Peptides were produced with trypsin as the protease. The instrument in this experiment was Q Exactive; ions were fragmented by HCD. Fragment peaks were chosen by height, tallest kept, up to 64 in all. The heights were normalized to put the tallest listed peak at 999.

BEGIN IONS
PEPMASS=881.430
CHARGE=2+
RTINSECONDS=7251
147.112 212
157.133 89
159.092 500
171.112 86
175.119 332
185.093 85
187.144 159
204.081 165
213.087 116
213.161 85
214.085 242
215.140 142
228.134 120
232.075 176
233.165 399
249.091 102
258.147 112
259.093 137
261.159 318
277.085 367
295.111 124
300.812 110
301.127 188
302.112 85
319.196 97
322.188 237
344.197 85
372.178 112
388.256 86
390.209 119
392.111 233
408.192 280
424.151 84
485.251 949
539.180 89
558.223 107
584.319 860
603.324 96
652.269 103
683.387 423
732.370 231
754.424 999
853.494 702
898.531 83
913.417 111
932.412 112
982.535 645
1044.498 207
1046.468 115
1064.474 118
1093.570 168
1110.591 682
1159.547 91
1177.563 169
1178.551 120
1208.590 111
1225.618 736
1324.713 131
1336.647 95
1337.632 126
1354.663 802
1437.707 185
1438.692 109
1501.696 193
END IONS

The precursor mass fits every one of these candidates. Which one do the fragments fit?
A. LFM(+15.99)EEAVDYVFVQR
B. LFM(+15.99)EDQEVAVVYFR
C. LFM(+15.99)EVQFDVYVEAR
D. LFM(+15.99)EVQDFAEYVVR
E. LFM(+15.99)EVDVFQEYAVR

B, LFM(+15.99)EDQEVAVVYFR. b and y ion matches: 6 for A, 16 for B, 6 for C, 6 for D and 6 for E.

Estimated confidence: 99%
Marked peaks:
y6	754.424
y3	485.251
y4	584.319
y11	1354.663
y10	1225.618
y7	853.494
y9	1110.591
y8	982.535
y5	683.387
a2	233.165
int(M(+15.99)E)	277.085
y1	175.119
b2	261.159
b3	408.192
y2	322.188
int(M(+15.99)ED)	392.111
y12	1501.696
y12-CH4SO	1437.707
y9-NH3	1093.570
y11-NH3	1337.632
int(FM(+15.99))	295.111
b10	1178.551
y10-NH3	1208.590
b5	652.269
int(M(+15.99)E-CO)	249.091
y11-H2O	1336.647
int(FM(+15.99)ED)	539.180
int(VA)	171.112
b3-CH4SO	344.197
int(FM(+15.99)E)	424.151